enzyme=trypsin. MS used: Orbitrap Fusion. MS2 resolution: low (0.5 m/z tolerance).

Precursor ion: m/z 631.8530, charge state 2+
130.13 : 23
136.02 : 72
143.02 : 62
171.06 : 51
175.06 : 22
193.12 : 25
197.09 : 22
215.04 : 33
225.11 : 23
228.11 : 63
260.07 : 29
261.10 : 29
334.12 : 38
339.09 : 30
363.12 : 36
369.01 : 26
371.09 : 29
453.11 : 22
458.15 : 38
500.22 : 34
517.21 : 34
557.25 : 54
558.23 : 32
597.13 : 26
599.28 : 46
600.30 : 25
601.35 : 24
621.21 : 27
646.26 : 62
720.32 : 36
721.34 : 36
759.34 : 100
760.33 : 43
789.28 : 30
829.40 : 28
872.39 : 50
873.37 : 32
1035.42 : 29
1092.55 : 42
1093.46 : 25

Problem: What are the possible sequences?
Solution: VAGYLIEQELK - 0.99

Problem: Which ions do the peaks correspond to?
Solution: 136.02 [immonium Y] | 143.02 [a2] | 171.06 [b2] | 228.11 [b3] | 260.07 [y2] | 363.12 [a4] | 371.09 [y3-H2O or y6-H2O++] | 517.21 [y4] | 599.28 [b6-H2O] | 646.26 [y5] | 759.34 [y6] | 760.33 [y6 isotope] | 872.39 [y7] | 873.37 [y7 isotope] | 1035.42 [y8] | 1092.55 [y9] | 1093.46 [y9 isotope]

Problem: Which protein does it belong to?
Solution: Phosphoglycerate kinase (pgk, Q10Z46), residues 170 to 180.